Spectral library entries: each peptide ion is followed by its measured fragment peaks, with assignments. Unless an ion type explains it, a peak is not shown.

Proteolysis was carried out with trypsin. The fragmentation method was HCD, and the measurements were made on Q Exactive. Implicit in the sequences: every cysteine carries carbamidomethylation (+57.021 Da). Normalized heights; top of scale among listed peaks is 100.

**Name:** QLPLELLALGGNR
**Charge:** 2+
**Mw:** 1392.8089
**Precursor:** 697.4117
Ion m/z   RA [%]    Annotation
-----------------------------
101.071   8         a1
102.055   5         immonium E
143.118   11        internal-LG-CO
157.134   7         internal-LA-CO
171.112   5         internal-LG
175.119   15        y1
183.149   23        internal-LP-CO
185.129   5         internal-LA
211.144   22        internal-LP
214.155   80        a2
224.139   25        b2-H2O
225.122   4         b2-NH3
242.150   30        b2
243.134   6         internal-LE
322.175   7         b3-NH3
339.203   4         b3
340.186   33        internal-PLE
346.183   4         y3
403.204   33        y4
435.261   6         b4-NH3
453.271   18        internal-LPLE
516.288   26        y5
564.303   10        b5-NH3
566.356   8         internal-PLELL
576.840   41        y11²⁺
587.324   40        y6
637.391   6         internal-PLELLA
677.385   6         b6-NH3
688.410   21        parent-H2O²⁺
700.410   34        y7
813.494   29        y8
942.536   27        y9
1055.617  9         y10
1152.673  100       y11
Certainty: 99%

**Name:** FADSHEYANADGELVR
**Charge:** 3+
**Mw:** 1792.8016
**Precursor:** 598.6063
Ion m/z   RA [%]    Annotation
-----------------------------
136.075   43        immonium Y
175.119   48        y1
191.118   28        a2
274.187   12        y2
387.271   33        y3
573.334   70        y5
687.276   11        b6
688.368   100       y6
759.401   23        y7
873.441   12        y8
921.373   24        b8
1035.412  11        b9
Certainty: 99%